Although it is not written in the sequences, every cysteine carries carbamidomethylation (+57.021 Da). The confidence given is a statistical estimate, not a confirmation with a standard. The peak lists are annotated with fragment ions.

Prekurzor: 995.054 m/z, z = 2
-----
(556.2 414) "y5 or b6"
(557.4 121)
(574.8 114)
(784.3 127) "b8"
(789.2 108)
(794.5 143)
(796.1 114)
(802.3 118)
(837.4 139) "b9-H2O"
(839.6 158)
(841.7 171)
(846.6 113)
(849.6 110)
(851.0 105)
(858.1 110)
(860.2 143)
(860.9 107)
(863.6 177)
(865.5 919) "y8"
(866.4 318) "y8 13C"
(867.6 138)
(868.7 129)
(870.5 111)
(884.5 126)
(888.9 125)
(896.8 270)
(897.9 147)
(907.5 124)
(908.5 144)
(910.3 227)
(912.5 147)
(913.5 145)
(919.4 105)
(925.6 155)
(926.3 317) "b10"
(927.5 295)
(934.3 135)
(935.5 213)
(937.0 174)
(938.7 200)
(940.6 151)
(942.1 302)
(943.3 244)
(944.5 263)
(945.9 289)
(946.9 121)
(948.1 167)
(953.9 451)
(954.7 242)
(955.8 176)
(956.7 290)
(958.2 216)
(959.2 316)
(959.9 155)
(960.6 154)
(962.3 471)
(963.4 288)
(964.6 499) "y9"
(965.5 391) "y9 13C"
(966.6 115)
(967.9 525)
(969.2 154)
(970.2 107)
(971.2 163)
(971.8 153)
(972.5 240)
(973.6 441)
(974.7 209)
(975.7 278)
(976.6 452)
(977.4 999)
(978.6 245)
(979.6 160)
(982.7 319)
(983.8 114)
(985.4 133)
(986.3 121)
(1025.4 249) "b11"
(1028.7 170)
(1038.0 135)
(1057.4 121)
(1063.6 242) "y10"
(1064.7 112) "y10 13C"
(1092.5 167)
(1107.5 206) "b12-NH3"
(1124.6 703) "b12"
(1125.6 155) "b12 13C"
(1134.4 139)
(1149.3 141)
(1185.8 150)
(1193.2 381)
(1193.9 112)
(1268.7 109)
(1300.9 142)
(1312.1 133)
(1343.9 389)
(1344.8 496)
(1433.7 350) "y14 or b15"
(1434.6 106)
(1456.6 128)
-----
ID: AGQLADIDAAVVPLVPTNPK (probable, 90%)
Chemical formula: C89H149N23O28
Calculated monoisotopic mass: 1988.0942 Da
Share of listed intensity explained: 23%
Backbone bonds with an ion: 4 of 19
Neutral mass: 1988.093 Da

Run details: The peptides result from digestion with trypsin. Fragmentation was done with CID. The fragment scans are low resolution (about ±0.5 m/z).